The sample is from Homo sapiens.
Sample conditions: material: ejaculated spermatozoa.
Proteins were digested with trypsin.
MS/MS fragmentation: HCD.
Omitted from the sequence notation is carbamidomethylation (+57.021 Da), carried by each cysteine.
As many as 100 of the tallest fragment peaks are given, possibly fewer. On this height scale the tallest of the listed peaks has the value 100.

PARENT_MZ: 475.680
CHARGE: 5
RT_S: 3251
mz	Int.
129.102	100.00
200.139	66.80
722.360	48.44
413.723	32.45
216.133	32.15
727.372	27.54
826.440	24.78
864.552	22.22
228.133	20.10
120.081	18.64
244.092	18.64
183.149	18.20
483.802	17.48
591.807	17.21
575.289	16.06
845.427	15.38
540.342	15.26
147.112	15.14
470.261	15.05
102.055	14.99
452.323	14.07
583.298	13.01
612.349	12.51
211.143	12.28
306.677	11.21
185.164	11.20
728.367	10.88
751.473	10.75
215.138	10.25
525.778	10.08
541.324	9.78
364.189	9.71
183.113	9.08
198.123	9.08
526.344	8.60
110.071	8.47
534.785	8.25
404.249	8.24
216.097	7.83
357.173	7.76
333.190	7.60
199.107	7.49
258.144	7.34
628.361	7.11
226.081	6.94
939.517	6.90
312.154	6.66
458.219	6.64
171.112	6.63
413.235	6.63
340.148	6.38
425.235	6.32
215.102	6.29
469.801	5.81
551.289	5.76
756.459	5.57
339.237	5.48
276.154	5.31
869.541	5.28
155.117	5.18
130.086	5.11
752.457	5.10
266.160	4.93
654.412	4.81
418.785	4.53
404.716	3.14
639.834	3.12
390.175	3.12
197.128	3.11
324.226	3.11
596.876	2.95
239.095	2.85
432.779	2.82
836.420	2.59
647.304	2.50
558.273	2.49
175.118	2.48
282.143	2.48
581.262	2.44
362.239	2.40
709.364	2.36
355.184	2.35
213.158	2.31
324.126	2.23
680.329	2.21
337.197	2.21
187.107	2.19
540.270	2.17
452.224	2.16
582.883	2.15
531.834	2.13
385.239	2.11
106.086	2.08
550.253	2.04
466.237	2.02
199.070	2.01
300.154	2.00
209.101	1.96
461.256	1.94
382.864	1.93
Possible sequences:
* SKPTTLKPIILNEIVDAHKEK [99%]
Chemical formula: C107H184N28O32 | Theoretical neutral mass: 2373.3631 Da | Backbone bonds with an ion: 15 of 20 | Species: Homo sapiens | Measured neutral mass: 2373.364 Da | Order taken from the database: S1-K2, P3-T5, P8-I9, A17-H18
Assignments:
102.055 → Imm-E
110.071 → Imm-H
129.102 → y1-H2O
130.086 → y1-NH3
147.112 → y1
198.123 → b2-H2O
199.107 → b2-NH3
216.133 → b2
258.144 → b5 2+
276.154 → y2
282.143 → int(PTT-H2O)
300.154 → int(PTT)
306.677 → y5 2+
324.226 → int(PII)
337.197 → int(AHK)
339.237 → int(LKP)
355.184 → y6-H2O 2+
357.173 → int(LNE)
364.189 → y6 2+
404.249 → y3
404.716 → y7-H2O 2+
413.235 → int(PTTL)
413.723 → y7 2+
452.224 → int(DAHK)
452.323 → int(LKPI)
461.256 → y8-H2O 2+
466.237 → int(AHKE)
470.261 → y8 2+
483.802 → b9 2+
525.778 → y9-H2O 2+
531.834 → b10-NH3 2+
534.785 → y9 2+
540.342 → b10 2+
583.298 → y10-NH3 2+
591.807 → y10 2+
596.876 → b11 2+
612.349 → y5
628.361 → b6
639.834 → y11-NH3 2+
709.364 → y6-H2O
727.372 → y6
756.459 → b7
826.440 → y7
939.517 → y8